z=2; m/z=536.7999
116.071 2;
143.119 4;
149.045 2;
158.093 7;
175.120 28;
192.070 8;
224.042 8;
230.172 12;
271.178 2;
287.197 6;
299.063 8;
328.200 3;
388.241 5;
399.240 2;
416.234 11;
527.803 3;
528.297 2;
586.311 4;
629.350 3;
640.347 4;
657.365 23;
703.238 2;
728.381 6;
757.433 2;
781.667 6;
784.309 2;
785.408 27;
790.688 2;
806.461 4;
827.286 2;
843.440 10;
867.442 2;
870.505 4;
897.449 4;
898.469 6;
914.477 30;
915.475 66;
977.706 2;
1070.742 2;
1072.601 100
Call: [+229.1629]-GEP[+15.9949]GAAGIR (favoured, 75%) or something unlisted (outside chance, 25%)
Explained peaks:
y1-NH3	158.093
y1	175.120
cleaved tag	230.172
y2-NH3	271.178
b1	287.197
y3-NH3	328.200
a2	388.241
y4-NH3	399.240
b2	416.234
precursor-H2O^2	527.803
precursor-NH3^2	528.297
b4	586.311
y7-NH3	640.347
y7	657.365
b6	728.381
b7	785.408
b8	898.469
precursor	1072.601

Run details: This one is from Mus musculus. Experimental condition: material: brain myelin; mixed conditions: wild type and FA2H knockout at 6, 13 and 17 months. Protease: trypsin. The instrument in this experiment was LTQ Orbitrap Velos. Fragment m/z values are singly charged equivalents where a charge could be assigned, and as recorded otherwise.